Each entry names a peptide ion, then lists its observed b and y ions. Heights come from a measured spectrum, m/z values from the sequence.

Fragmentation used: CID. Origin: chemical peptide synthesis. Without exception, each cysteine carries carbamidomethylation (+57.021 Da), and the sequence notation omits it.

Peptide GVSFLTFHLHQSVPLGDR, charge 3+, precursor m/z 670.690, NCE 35
1453.759; 2 b13 / 1267.658; 1 b11 / 1139.600; 5 b10 / 1121.606; 1 y10
1008.522; 4 y9 / 1002.541; 7 b9 / 918.476; 26 b17^2 / 889.457; 8 b8
883.970; 22 y15^2 / 871.463; 10 y8 / 860.962; 3 b16^2 / 832.451; 4 b15^2
810.436; 71 y14^2 / 775.909; 3 b14^2 / 753.894; 78 y13^2 / 752.398; 1 b7
743.405; 19 y7 / 727.383; 57 b13^2 / 703.370; 27 y12^2 / 677.849; 6 b12^2
656.373; 21 y6 / 605.329; 17 b6 / 570.303; 14 b10^2 / 561.307; 8 y10^2
557.304; 100 y5 / 504.282; 20 b5 / 501.774; 2 b9^2 / 460.251; 3 y4
445.232; 3 b8^2 / 436.235; 5 y8^2 / 391.198; 1 b4 / 372.206; 1 y7^2
347.167; 3 y3 / 290.146; 1 y2 / 279.156; 6 y5^2 / 244.129; 2 b3

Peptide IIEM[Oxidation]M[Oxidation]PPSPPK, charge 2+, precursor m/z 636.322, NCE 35
1158.553; 1 y10 / 1125.532; 4 b10 / 1045.469; 57 y9 / 1028.479; 4 b9
931.426; 85 b8 / 916.427; 19 y8 / 844.394; 2 b7 / 769.391; 15 y7
747.342; 3 b6 / 650.289; 21 b5 / 622.356; 61 y6 / 579.780; 21 y10^2
525.303; 11 y5 / 523.238; 64 y9^2 / 503.253; 7 b4 / 458.717; 3 y8^2
428.250; 4 y4 / 385.199; 1 y7^2 / 356.218; 4 b3 / 341.218; 100 y3
311.682; 1 y6^2 / 263.155; 1 y5^2 / 244.166; 10 y2 / 227.175; 10 b2

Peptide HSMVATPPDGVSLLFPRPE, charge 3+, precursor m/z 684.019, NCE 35
1552.783; 1 b15 / 1405.714; 1 b14 / 1326.705; 1 y12 / 1292.630; 2 b13
1229.652; 1 y11 / 1179.546; 1 b12 / 1114.625; 1 y10 / 1092.514; 2 b11
1057.604; 1 y9 / 993.446; 2 b10 / 958.536; 7 y8 / 951.998; 1 b18^2
936.424; 1 b9 / 913.479; 1 y17^2 / 903.472; 30 b17^2 / 871.504; 5 y7
847.959; 1 y16^2 / 825.421; 4 b16^2 / 821.397; 1 b8 / 798.425; 2 y15^2
776.895; 100 b15^2 / 762.906; 2 y14^2 / 758.420; 33 y6 / 724.345; 1 b7
712.383; 13 y13^2 / 703.361; 82 b14^2 / 663.856; 1 y12^2 / 645.336; 98 y5
627.292; 17 b6 / 615.330; 2 y11^2 / 590.277; 10 b12^2 / 557.816; 1 y10^2
546.761; 15 b11^2 / 529.306; 2 y9^2 / 526.244; 3 b5 / 498.267; 79 y4
497.227; 1 b10^2 / 479.771; 2 y8^2 / 455.207; 1 b4 / 436.255; 1 y7^2
411.202; 1 b8^2 / 401.214; 3 y3 / 379.713; 1 y6^2 / 356.139; 1 b3
323.171; 1 y5^2 / 314.150; 1 b6^2 / 245.113; 3 y2 / 228.107; 1 b4^2
225.098; 1 b2 / 201.111; 1 y3^2

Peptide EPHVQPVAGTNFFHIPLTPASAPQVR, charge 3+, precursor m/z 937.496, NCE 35
1674.839; 1 b15 / 1561.755; 1 b14 / 1533.854; 1 y14 / 1424.696; 1 b13
1386.785; 2 y13 / 1318.685; 1 b25^2 / 1292.693; 1 y24^2 / 1277.627; 1 b12
1269.150; 1 b24^2 / 1249.726; 5 y12 / 1224.163; 7 y23^2 / 1174.629; 15 y22^2
1156.595; 1 b22^2 / 1136.642; 100 y11 / 1130.559; 1 b11 / 1110.600; 38 y21^2
1077.560; 1 b20^2 / 1062.073; 1 y20^2 / 1039.589; 1 y10 / 1016.516; 1 b10
1012.539; 4 y19^2 / 993.515; 4 b18^2 / 977.021; 4 y18^2 / 948.510; 1 y17^2
942.991; 1 b17^2 / 926.505; 4 y9 / 915.468; 2 b9 / 897.986; 3 y16^2
886.449; 1 b16^2 / 858.447; 2 b8 / 837.923; 53 b15^2 / 825.458; 18 y8
787.410; 1 b7 / 781.381; 16 b14^2 / 767.430; 2 y14^2 / 693.896; 5 y13^2
688.341; 1 b6 / 657.368; 1 y6 / 639.317; 1 b12^2 / 625.367; 2 y12^2
591.289; 3 b5 / 570.336; 2 y5 / 568.825; 5 y11^2 / 565.783; 1 b11^2
508.762; 1 b10^2 / 499.299; 2 y4 / 463.230; 2 b4 / 458.238; 1 b9^2
394.208; 1 b7^2 / 364.162; 1 b3 / 296.148; 1 b5^2

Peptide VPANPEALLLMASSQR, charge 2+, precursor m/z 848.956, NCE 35
1597.837; 1 y15 / 1522.793; 1 b15 / 1500.784; 12 y14 / 1429.747; 10 y13
1394.735; 1 b14 / 1315.704; 100 y12 / 1307.703; 2 b13 / 1220.671; 7 b12
1218.651; 6 y11 / 1149.634; 8 b11 / 1089.609; 20 y10 / 1018.593; 39 b10
1018.571; 39 y9 / 905.509; 51 b9 / 905.487; 51 y8 / 799.422; 31 y15^2
792.425; 59 b8 / 792.403; 59 y7 / 750.896; 5 y14^2 / 715.377; 6 y13^2
679.341; 47 b7 / 679.319; 47 y6 / 658.356; 6 y12^2 / 608.304; 5 b6
548.279; 24 y5 / 545.308; 3 y10^2 / 479.261; 1 b5 / 477.242; 18 y4
453.247; 2 y8^2 / 390.210; 8 y3 / 382.208; 17 b4 / 303.178; 1 y2
268.166; 1 b3

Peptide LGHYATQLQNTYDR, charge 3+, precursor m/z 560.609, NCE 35
1227.612; 1 b11 / 1138.549; 1 y9 / 1126.564; 1 b10 / 1037.501; 1 y8
1012.521; 7 b9 / 909.442; 11 y7 / 884.462; 23 b8 / 796.358; 41 y6
783.868; 3 y13^2 / 771.378; 43 b7 / 755.358; 2 y12^2 / 753.355; 18 b13^2
695.841; 2 b12^2 / 686.828; 7 y11^2 / 668.300; 100 y5 / 643.320; 9 b6
614.309; 19 b11^2 / 605.297; 7 y10^2 / 569.778; 4 y9^2 / 563.786; 3 b10^2
554.257; 16 y4 / 542.272; 12 b5 / 519.254; 6 y8^2 / 506.764; 4 b9^2
471.235; 5 b4 / 453.209; 31 y3 / 398.683; 18 y6^2 / 334.654; 4 y5^2
322.164; 1 b6^2 / 290.146; 7 y2 / 277.632; 1 y4^2 / 271.640; 1 b5^2
236.121; 1 b4^2 / 227.108; 1 y3^2 / 175.119; 4 y1 / 171.113; 1 b2

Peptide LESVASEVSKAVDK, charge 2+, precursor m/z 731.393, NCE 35
1348.695; 1 y13 / 1315.674; 24 b13 / 1219.653; 26 y12 / 1200.647; 28 b12
1132.621; 9 y11 / 1101.579; 11 b11 / 1033.552; 74 y10 / 1030.542; 5 b10
962.515; 70 y9 / 902.447; 4 b9 / 875.483; 20 y8 / 815.415; 7 b8
746.441; 24 y7 / 716.346; 7 b7 / 674.851; 26 y13^2 / 658.341; 3 b13^2
647.372; 31 y6 / 610.330; 100 y12^2 / 587.304; 4 b6 / 566.814; 11 y11^2
560.340; 9 y5 / 551.293; 1 b11^2 / 517.280; 11 y10^2 / 500.271; 7 b5
438.245; 4 y8^2 / 432.245; 17 y4 / 429.234; 4 b4 / 361.208; 8 y3
330.166; 9 b3 / 262.140; 16 y2 / 243.134; 10 b2

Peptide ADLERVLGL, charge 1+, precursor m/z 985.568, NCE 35
914.531; 1 y8 / 854.473; 4 b8 / 799.504; 100 y7 / 797.452; 3 b7
686.420; 7 y6 / 684.367; 2 b6 / 585.299; 5 b5 / 557.377; 12 y5
429.198; 1 b4 / 401.276; 1 y4 / 302.207; 1 y3 / 300.155; 1 b3

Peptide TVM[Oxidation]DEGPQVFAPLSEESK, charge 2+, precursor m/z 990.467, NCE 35
1833.821; 1 b17 / 1779.811; 1 y16 / 1746.789; 2 b16 / 1632.775; 5 y15
1617.746; 1 b15 / 1517.748; 5 y14 / 1488.704; 3 b14 / 1401.672; 7 b13
1388.706; 32 y13 / 1331.684; 26 y12 / 1288.588; 1 b12 / 1234.631; 2 y11
1191.535; 40 b11 / 1120.498; 27 b10 / 1106.573; 16 y10 / 1007.504; 65 y9
973.430; 27 b9 / 939.943; 1 y17^2 / 890.409; 34 y16^2 / 874.361; 4 b8
860.436; 62 y8 / 816.891; 1 y15^2 / 789.399; 100 y7 / 759.378; 1 y14^2
746.303; 1 b7 / 692.346; 1 y6 / 666.346; 1 y12^2 / 649.250; 4 b6
592.228; 6 b5 / 579.262; 9 y5 / 504.256; 1 y9^2 / 492.230; 3 y4
463.186; 2 b4 / 363.187; 1 y3 / 348.159; 1 b3

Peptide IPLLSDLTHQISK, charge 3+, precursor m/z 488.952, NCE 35
1254.705; 1 y11 / 1231.704; 1 b11 / 1141.621; 1 y10 / 1118.620; 1 b10
1028.537; 2 y9 / 990.562; 1 b9 / 941.505; 1 y8 / 853.503; 1 b8
826.478; 1 y7 / 752.455; 2 b7 / 713.394; 3 y6 / 676.383; 100 y12^2
659.872; 4 b12^2 / 639.371; 7 b6 / 627.856; 63 y11^2 / 616.356; 2 b11^2
612.346; 6 y5 / 571.314; 24 y10^2 / 559.814; 4 b10^2 / 524.344; 1 b5
514.772; 14 y9^2 / 495.785; 1 b9^2 / 475.287; 3 y4 / 471.256; 2 y8^2
437.312; 2 b4 / 413.743; 18 y7^2 / 357.201; 2 y6^2 / 347.229; 1 y3
324.228; 5 b3 / 306.677; 4 y5^2 / 238.147; 1 y4^2 / 234.145; 2 y2
211.144; 10 b2 / 147.113; 1 y1

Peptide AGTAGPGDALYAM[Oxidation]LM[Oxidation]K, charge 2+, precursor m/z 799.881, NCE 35
1470.697; 1 y14 / 1452.650; 10 b15 / 1369.649; 4 y13 / 1305.614; 6 b14
1298.612; 48 y12 / 1241.590; 87 y11 / 1192.530; 8 b13 / 1144.538; 6 y10
1087.516; 18 y9 / 1045.495; 9 b12 / 974.458; 18 b11 / 972.489; 42 y8
901.452; 37 y7 / 811.394; 5 b10 / 788.368; 67 y6 / 764.363; 7 y15^2
735.852; 30 y14^2 / 698.310; 7 b9 / 685.328; 40 y13^2 / 649.810; 100 y12^2
627.273; 16 b8 / 625.305; 50 y5 / 621.299; 66 y11^2 / 554.268; 27 y4
544.262; 1 y9^2 / 512.246; 3 b7 / 455.225; 2 b6 / 407.232; 12 y3
358.172; 7 b5 / 301.151; 4 b4 / 294.148; 6 y2 / 230.114; 1 b3

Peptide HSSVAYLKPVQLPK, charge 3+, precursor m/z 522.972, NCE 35
1210.658; 1 b11 / 1156.709; 1 y10 / 1085.672; 1 y9 / 1082.599; 1 b10
922.608; 2 y8 / 886.478; 4 b8 / 809.524; 9 y7 / 758.383; 41 b7
715.424; 45 y13^2 / 681.429; 100 y6 / 671.908; 24 y12^2 / 662.375; 13 b12^2
645.299; 17 b6 / 628.392; 3 y11^2 / 605.833; 2 b11^2 / 584.377; 2 y5
578.858; 3 y10^2 / 543.340; 1 y9^2 / 541.803; 1 b10^2 / 492.269; 1 b9^2
485.308; 2 y4 / 482.236; 6 b5 / 461.808; 2 y8^2 / 443.743; 1 b8^2
411.199; 2 b4 / 405.266; 8 y7^2 / 379.695; 1 b7^2 / 357.250; 3 y3
341.218; 9 y6^2 / 323.153; 1 b6^2 / 312.130; 1 b3 / 292.692; 1 y5^2
244.166; 11 y2 / 243.158; 1 y4^2 / 225.098; 4 b2 / 206.103; 1 b4^2
179.128; 1 y3^2 / 147.113; 1 y1